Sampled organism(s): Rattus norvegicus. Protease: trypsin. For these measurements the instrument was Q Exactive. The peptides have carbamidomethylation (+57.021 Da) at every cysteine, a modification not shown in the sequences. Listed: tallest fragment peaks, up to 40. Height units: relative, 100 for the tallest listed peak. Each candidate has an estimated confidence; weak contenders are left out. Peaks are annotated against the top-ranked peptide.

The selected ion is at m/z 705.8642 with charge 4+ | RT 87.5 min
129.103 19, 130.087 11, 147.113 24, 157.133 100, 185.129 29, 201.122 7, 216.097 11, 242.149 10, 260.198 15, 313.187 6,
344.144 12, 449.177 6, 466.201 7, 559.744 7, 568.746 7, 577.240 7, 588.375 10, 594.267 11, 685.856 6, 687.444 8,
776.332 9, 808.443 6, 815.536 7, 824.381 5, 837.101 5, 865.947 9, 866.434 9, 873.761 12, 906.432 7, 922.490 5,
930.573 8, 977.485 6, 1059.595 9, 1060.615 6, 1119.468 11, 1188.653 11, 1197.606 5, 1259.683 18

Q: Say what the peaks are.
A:
y(1) 147.113
y(2) 260.198
y(5) 588.375
y(6) 687.444
y(7) 815.536
y(8) 930.573
y(9) 1059.595
y(10) 1188.653
y(11) 1259.683
y(14)^2 808.443
y(15)^2 865.947
y(16)^2 922.490
b(2) 185.129
b(3) 313.187
b(8) 906.432
b(9) 977.485
y(1)-H2O 129.103
y(1)-NH3 130.087
y(12)-NH3^2 685.856
a(2) 157.133
int. NT 216.097
int. LQ 242.149
int. LDD 344.144

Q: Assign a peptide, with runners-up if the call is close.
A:
1) ALQEAHQQALDDLQAEEDKVNTLIK | 0.99

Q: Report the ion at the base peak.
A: m/z 157.133: a(2), the first 2 residues (AL), charge 1+, minus CO.

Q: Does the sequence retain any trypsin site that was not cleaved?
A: The peptide has 1, after K19.

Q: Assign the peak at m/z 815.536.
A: m/z 815.536 is labelled y(7), which refers to the last 7 residues (KVNTLIK), charge 1+.